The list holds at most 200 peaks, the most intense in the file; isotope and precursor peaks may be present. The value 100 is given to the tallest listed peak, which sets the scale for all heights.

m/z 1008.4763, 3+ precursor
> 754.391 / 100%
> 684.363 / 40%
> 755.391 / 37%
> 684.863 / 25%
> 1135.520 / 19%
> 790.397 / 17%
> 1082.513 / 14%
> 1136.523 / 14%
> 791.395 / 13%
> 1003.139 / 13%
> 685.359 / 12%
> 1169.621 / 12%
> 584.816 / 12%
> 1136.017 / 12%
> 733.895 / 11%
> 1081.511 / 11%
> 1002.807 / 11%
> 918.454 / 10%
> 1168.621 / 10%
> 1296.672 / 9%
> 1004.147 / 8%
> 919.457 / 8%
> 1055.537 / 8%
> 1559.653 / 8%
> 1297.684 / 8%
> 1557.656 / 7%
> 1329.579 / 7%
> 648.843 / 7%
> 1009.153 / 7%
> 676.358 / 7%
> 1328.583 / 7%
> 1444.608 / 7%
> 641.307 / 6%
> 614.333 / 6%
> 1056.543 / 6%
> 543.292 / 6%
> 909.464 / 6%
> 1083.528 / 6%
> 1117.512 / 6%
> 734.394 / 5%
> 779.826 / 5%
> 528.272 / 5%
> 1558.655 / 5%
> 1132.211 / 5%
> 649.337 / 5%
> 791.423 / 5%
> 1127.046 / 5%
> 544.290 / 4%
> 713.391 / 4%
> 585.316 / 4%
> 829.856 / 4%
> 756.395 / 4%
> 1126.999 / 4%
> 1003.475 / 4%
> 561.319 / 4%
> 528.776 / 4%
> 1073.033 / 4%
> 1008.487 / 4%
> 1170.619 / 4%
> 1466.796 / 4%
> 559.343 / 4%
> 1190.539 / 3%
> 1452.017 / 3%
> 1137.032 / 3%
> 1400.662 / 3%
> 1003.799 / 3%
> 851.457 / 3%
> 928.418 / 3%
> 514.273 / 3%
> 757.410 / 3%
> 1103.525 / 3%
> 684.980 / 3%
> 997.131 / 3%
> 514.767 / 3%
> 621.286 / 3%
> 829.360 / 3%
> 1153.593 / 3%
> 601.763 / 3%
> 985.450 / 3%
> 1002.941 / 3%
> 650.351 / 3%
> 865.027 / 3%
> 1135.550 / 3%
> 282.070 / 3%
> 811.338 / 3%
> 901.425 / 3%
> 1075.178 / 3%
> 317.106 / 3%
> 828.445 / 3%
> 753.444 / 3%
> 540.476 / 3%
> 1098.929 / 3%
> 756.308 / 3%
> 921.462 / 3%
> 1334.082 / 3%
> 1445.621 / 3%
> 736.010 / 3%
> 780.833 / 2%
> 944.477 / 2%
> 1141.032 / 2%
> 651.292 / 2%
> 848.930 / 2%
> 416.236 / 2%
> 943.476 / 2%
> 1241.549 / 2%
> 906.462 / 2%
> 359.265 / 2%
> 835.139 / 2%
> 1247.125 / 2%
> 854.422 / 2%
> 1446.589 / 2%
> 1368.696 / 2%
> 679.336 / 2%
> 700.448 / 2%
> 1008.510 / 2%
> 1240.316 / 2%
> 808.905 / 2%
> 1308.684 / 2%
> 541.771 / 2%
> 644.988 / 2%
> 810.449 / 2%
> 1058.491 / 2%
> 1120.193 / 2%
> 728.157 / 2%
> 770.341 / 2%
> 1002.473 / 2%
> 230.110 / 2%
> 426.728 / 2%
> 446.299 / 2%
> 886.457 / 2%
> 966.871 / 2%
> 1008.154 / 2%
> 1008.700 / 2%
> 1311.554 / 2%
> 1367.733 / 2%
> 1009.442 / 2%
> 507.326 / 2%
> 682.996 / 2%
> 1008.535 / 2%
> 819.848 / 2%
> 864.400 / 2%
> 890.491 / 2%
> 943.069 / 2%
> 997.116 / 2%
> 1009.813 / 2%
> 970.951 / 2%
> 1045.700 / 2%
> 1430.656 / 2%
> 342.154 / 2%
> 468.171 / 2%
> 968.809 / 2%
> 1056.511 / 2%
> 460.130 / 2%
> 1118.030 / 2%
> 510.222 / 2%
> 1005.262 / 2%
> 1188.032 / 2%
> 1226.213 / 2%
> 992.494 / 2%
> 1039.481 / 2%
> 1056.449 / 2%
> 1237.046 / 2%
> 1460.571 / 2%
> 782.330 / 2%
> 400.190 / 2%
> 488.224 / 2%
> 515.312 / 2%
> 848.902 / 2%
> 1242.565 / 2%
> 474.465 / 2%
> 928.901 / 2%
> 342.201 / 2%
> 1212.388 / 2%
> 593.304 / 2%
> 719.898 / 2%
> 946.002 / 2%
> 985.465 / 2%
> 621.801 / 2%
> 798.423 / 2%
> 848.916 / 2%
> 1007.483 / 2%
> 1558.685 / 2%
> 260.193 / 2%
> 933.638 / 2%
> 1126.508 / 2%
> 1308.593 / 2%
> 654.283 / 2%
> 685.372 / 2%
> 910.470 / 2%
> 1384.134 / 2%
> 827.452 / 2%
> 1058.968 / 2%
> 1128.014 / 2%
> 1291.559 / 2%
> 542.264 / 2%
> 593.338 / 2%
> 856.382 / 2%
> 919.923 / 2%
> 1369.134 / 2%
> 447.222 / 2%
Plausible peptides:
- H(+57.02)FADLLPGFLQAVNDSC(+57.02)YQNDDSVLK - speculative
- (+57.02)-HFADLLPGFLQAVNDSC(+57.02)YQNDDSVLK - speculative
- HFAD(+57.02)LLPGFLQAVNDSC(+57.02)YQNDDSVLK - speculative
Measured neutral mass: 3022.407 Da
Peak annotations, assuming the first: 359.265 is y3 | 446.299 is y4 | 561.319 is y5 | 676.358 is y6 | 790.397 is y7 | 918.454 is y8 | 1081.511 is y9 | 1241.549 is y10 | 621.286 is y10²⁺ | 1328.583 is y11 | 1557.656 is y13 | 928.418 is y16²⁺ | 1058.491 is y18²⁺ | 1135.520 is y20²⁺ | 342.154 is b2 | 641.307 is b5 | 754.391 is b6 | 851.457 is b7 | 1055.537 is b9 | 528.272 is b9²⁺ | 1168.621 is b10 | 584.816 is b10²⁺ | 1296.672 is b11 | 648.843 is b11²⁺ | 1367.733 is b12 | 684.363 is b12²⁺ | 1466.796 is b13 | 733.895 is b13²⁺ | 1117.512 is b19²⁺ | 901.425 is y8-NH3 | 1311.554 is y11-NH3 | 819.848 is y14-H2O²⁺ | 1126.508 is y20-H2O²⁺ | 1126.999 is y20-NH3²⁺ | 1430.656 is b25-NH3²⁺ | 1002.473 is prec-H2O³⁺ | 1002.807 is prec-NH3³⁺ | 1008.487 is prec³⁺ | 342.201 is internal DLL | 447.222 is internal FADL | 543.292 is internal PGFLQ | 614.333 is internal PGFLQA | 528.776 is b9²⁺ M+1 | 544.290 is internal PGFLQ M+1 | 585.316 is b10²⁺ M+1 | 684.863 is b12²⁺ M+1 | 685.359 is b12²⁺ M+2 | 734.394 is b13²⁺ M+1 | 755.391 is b6 M+1 | 756.395 is b6 M+2 | 791.395 is y7 M+1 | 919.457 is y8 M+1 | 1003.139 is prec-NH3³⁺ M+1 | 1003.475 is prec-NH3³⁺ M+2 | 1056.543 is b9 M+1 | 1082.513 is y9 M+1 | 1136.017 is y20²⁺ M+1 | 1136.523 is y20²⁺ M+2 | 1137.032 is y20²⁺ M+3 | 1169.621 is b10 M+1 | 1170.619 is b10 M+2 | 1297.684 is b11 M+1 | 1329.579 is y11 M+1 | 1558.655 is y13 M+1 | 1559.653 is y13 M+2

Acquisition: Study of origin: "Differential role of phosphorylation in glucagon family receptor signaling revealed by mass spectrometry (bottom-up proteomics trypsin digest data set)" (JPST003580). Biological source: Homo sapiens. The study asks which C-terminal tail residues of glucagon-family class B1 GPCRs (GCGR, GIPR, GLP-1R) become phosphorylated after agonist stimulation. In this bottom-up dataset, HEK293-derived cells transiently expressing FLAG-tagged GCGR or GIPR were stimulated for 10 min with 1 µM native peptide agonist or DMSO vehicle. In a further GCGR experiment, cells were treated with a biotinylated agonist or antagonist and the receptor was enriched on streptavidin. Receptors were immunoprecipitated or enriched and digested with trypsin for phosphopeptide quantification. Experimental condition: strain: FreeStyle 293-F; material: cells; treatment: vehicle (DMSO); time: 10 min. Enzyme: trypsin.